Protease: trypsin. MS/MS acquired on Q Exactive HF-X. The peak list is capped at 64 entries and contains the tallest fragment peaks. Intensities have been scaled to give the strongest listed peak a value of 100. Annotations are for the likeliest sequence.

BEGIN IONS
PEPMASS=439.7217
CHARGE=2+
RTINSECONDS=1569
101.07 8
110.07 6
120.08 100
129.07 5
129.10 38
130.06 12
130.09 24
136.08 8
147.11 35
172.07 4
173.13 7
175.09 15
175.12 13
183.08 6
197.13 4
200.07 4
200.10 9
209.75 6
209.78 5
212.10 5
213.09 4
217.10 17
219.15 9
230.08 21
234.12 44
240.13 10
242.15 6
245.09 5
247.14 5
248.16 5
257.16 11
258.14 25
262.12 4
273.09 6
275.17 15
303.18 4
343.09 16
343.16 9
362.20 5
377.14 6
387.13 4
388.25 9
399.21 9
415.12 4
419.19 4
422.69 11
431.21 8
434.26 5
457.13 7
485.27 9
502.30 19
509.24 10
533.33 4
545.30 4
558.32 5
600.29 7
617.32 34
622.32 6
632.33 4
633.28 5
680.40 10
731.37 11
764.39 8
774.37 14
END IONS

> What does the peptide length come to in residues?
Residues: 7.

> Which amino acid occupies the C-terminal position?
K, lysine.

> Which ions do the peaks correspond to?
mz,ion
147.11,y1
275.17,y2
388.25,y3
502.30,y4
617.32,y5
764.39,y6
262.12,b2
377.14,b3
129.10,y1-H2O
130.09,y1-NH3
257.16,y2-H2O
258.14,y2-NH3
485.27,y4-NH3
600.29,y5-NH3
245.09,b2-NH3
234.12,a2
431.21,precursor-NH3²⁺
230.08,DN internal
242.15,LQ internal
343.16,DNL internal
101.07,immonium Q
120.08,immonium F

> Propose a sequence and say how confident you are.
1. NFDNLQK (confidence 99%)